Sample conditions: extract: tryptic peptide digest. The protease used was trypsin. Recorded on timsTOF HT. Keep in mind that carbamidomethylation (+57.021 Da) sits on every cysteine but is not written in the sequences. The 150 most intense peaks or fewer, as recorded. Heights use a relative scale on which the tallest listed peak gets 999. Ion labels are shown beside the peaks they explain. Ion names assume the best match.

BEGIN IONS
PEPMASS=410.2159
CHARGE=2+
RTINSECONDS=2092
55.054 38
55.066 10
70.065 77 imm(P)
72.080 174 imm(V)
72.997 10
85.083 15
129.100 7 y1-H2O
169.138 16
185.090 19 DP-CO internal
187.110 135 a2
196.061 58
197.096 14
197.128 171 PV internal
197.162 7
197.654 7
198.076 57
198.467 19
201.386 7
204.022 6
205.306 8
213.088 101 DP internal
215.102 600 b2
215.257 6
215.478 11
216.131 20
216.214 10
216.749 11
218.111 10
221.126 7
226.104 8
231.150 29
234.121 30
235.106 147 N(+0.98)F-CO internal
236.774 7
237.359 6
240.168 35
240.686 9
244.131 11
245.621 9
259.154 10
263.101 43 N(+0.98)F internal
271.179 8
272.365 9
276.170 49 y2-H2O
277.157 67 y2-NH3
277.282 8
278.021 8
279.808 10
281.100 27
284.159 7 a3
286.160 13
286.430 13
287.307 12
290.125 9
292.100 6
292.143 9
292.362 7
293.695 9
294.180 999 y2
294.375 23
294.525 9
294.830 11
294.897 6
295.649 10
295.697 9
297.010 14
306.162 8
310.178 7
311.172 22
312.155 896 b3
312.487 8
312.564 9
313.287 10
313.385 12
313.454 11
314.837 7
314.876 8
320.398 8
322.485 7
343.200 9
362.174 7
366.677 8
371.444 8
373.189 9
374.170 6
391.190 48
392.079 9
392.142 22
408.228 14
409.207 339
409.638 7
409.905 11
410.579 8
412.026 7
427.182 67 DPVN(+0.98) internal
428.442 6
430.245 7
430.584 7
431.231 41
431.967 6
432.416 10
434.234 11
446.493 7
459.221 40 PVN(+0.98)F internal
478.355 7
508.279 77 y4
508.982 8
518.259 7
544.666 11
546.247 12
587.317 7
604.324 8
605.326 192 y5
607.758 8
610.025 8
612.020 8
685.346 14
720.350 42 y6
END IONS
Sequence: VDPVN(+0.98)FK
ID confidence: leaning, 80%
Neutral mass: 818.417 Da